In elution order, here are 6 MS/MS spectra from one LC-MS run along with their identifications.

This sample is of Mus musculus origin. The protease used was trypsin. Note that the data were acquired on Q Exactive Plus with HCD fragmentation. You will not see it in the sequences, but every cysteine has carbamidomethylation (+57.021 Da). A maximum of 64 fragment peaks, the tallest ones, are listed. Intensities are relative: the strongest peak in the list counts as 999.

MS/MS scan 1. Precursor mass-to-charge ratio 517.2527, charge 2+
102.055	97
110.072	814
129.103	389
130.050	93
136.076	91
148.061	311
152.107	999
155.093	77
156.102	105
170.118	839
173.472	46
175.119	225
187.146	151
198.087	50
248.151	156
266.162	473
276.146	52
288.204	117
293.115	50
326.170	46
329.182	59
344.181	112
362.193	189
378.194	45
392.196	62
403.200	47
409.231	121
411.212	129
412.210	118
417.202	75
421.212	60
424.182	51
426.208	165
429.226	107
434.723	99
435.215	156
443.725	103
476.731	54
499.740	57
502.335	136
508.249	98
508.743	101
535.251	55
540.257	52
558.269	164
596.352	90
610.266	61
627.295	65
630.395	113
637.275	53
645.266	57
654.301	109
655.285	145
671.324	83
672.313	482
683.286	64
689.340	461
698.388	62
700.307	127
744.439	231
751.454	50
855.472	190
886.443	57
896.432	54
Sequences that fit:
1) HKYENK(+86.04)E (confidence 90%)
Matched peaks: 102.055 imm. E; 110.072 imm. H; 130.050 y_1-H2O; 136.076 imm. Y; 148.061 y_1; 248.151 b_2-H2O; 266.162 b_2; 293.115 internal YE; 329.182 internal NK(+86.04); 344.181 y_2-H2O; 362.193 y_2; 403.200 internal KYE-H2O; 411.212 b_3-H2O; 421.212 internal KYE; 429.226 b_3; 434.723 b_6-H2O++; 435.215 b_6-NH3++; 443.725 b_6++; 508.249 parent-H2O++; 508.743 parent-NH3++; 535.251 internal KYEN; 540.257 b_4-H2O; 558.269 b_4; 654.301 b_5-H2O; 655.285 b_5-NH3; 672.313 b_5; 886.443 b_6; 896.432 y_6

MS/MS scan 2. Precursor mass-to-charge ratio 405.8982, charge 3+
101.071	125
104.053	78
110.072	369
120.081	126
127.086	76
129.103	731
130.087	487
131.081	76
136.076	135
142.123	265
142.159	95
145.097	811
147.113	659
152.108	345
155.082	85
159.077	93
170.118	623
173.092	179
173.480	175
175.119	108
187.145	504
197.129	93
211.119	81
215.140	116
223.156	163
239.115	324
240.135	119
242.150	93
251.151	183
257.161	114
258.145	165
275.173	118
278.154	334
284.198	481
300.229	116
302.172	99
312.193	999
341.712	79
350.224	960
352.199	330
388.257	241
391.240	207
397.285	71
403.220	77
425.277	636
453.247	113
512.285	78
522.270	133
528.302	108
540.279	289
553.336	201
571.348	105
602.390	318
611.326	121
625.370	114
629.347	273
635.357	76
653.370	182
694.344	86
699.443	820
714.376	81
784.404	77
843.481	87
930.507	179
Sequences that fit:
1) LTASK(+86.04)THIMK (confidence 90%)
Matched peaks: 104.053 imm. M; 110.072 imm. H; 129.103 y_1-H2O; 130.087 y_1-NH3; 147.113 y_1; 187.145 a_2; 197.129 b_2-H2O; 215.140 b_2; 278.154 y_2; 352.199 internal THI; 391.240 y_3; 403.220 internal SK(+86.04)T; 453.247 internal K(+86.04)TH; 528.302 y_4; 540.279 internal SK(+86.04)TH; 629.347 y_5; 843.481 y_6; 930.507 y_7

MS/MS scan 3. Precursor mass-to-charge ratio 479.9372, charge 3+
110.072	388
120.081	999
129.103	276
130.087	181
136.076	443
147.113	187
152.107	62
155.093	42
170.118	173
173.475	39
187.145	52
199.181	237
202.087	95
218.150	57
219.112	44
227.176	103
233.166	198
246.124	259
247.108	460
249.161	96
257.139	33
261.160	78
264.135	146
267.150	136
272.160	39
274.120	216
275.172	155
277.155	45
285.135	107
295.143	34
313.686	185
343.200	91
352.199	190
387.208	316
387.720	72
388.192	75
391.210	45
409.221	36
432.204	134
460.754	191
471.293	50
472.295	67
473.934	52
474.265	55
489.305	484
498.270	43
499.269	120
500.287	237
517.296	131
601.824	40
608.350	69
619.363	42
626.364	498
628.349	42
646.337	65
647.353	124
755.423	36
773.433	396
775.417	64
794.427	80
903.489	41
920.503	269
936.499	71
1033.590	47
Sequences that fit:
1) QYLLFFHK(+86.04)GAK (confidence 90%)
Matched peaks: 110.072 imm. H; 120.081 imm. F; 129.103 y_1-H2O; 130.087 y_1-NH3; 136.076 imm. Y; 147.113 y_1; 199.181 internal LL-CO; 218.150 y_2; 227.176 internal LL; 233.166 internal LF-CO; 249.161 internal YL-CO; 257.139 internal FH-CO; 261.160 internal LF; 264.135 a_2; 267.150 internal FF-CO; 272.160 internal K(+86.04)G; 274.120 b_2-H2O; 275.172 y_3; 277.155 internal YL; 285.135 internal FH; 295.143 internal FF; 313.686 y_5++; 343.200 internal K(+86.04)GA; 352.199 internal HK(+86.04); 387.208 b_3-H2O; 388.192 b_3-NH3; 409.221 internal HK(+86.04)G; 432.204 internal FFH; 460.754 y_7++; 471.293 y_4-H2O; 473.934 parent-H2O+++; 474.265 parent-NH3+++; 489.305 y_4; 499.269 internal FHK(+86.04); 500.287 b_4-H2O; 517.296 y_8++; 601.824 b_9-H2O++; 626.364 y_5; 646.337 internal FFHK(+86.04); 647.353 b_5-H2O; 773.433 y_6; 794.427 b_6-H2O; 920.503 y_7; 1033.590 y_8

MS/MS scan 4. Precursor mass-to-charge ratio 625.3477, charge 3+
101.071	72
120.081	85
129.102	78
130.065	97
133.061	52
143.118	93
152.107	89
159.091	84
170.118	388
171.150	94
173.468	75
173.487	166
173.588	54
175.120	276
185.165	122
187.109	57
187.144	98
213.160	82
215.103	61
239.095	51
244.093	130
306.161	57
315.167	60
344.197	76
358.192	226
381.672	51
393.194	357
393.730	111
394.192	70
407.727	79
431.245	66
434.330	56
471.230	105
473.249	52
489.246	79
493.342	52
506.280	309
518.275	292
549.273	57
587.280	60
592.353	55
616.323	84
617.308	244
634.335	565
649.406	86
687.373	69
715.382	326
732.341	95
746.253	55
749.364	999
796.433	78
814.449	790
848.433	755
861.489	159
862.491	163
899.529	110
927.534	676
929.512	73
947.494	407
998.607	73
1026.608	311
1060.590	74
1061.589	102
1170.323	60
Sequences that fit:
1) KGEWK(+86.04)VLVVDQLSMR (confidence 90%)
Matched peaks: 101.071 imm. Q; 159.091 imm. W; 175.120 y_1; 185.165 internal VL-CO; 187.109 internal VD-CO; 213.160 internal VL; 215.103 internal VD; 244.093 internal DQ; 306.161 y_2; 315.167 b_3; 358.192 b_5++; 393.194 y_3; 407.727 b_6++; 489.246 y_4-NH3; 506.280 y_4; 587.280 internal GEWK(+86.04); 616.323 y_5-H2O; 617.308 y_5-NH3; 634.335 y_5; 715.382 b_5; 732.341 y_6-NH3; 749.364 y_6; 796.433 b_6-H2O; 814.449 b_6; 848.433 y_7; 927.534 b_7; 947.494 y_8; 998.607 a_8; 1026.608 b_8; 1060.590 y_9

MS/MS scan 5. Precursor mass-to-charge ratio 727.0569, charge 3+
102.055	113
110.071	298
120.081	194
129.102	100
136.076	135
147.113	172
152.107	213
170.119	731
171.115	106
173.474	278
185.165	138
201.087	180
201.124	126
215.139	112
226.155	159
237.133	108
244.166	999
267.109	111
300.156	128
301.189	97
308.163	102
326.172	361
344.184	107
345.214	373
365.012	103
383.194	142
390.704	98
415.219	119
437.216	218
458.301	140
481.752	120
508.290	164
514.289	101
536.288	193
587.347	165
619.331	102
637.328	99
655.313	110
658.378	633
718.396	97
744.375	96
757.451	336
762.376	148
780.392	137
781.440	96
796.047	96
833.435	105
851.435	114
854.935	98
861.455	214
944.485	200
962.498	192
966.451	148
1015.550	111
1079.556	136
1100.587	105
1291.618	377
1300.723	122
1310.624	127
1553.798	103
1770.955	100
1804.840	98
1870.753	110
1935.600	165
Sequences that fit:
1) EK(+86.04)GLEHVTVDDLVAEITPK (confidence 90%)
Matched peaks: 102.055 a_1; 110.071 imm. H; 129.102 y_1-H2O; 147.113 y_1; 171.115 internal GL; 201.087 internal AE; 201.124 internal VT; 215.139 internal IT; 226.155 y_2-H2O; 244.166 y_2; 267.109 internal EH; 300.156 internal GLE; 326.172 b_2-H2O; 344.184 b_2; 345.214 y_3; 383.194 b_3-H2O; 390.704 b_6++; 415.219 internal VTVD; 437.216 internal GLEH; 458.301 y_4; 481.752 b_8-H2O++; 514.289 b_4; 587.347 y_5; 655.313 b_11++; 658.378 y_6; 757.451 y_7; 762.376 b_6-H2O; 780.392 b_6; 833.435 y_15++; 861.455 b_7-H2O; 962.498 b_8-H2O; 1100.587 y_10; 1291.618 b_11-H2O; 1300.723 y_12

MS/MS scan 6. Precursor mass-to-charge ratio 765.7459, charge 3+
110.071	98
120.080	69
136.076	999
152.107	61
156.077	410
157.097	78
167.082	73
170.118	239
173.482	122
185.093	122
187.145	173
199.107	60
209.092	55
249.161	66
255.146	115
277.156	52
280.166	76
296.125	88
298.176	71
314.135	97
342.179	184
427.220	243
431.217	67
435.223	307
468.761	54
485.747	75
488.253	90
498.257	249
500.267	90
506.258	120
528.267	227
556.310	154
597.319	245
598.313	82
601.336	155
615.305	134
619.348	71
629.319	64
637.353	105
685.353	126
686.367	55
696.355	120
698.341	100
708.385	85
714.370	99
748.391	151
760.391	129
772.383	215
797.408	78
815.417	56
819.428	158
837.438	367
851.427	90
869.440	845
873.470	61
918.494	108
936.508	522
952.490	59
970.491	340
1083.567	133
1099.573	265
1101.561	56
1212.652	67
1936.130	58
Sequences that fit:
1) EPLPSLEAVYLITPSEK(+86.04)SVH (confidence 90%)
Matched peaks: 110.071 imm. H; 136.076 imm. Y; 156.077 y_1; 157.097 internal PS-CO; 167.082 internal PS-H2O; 185.093 internal PS; 199.107 a_2; 209.092 b_2-H2O; 249.161 internal YL-CO; 255.146 y_2; 277.156 internal YL; 280.166 internal LPS-H2O; 296.125 internal PSE-H2O; 298.176 internal LPS; 314.135 internal PSE; 342.179 y_3; 427.220 internal PSLE; 431.217 internal SEK(+86.04); 435.223 y_7++; 485.747 y_8++; 498.257 internal PSLEA; 506.258 b_5-H2O; 528.267 internal PSEK(+86.04); 556.310 y_4; 619.348 b_6-H2O; 637.353 b_6; 685.353 y_5; 714.370 internal PSEK(+86.04)SV; 748.391 b_7-H2O; 772.383 y_6; 819.428 b_8-H2O; 837.438 b_8; 851.427 y_7-H2O; 869.440 y_7; 918.494 b_9-H2O; 936.508 b_9; 970.491 y_8; 1083.567 y_9; 1099.573 b_10; 1212.652 b_11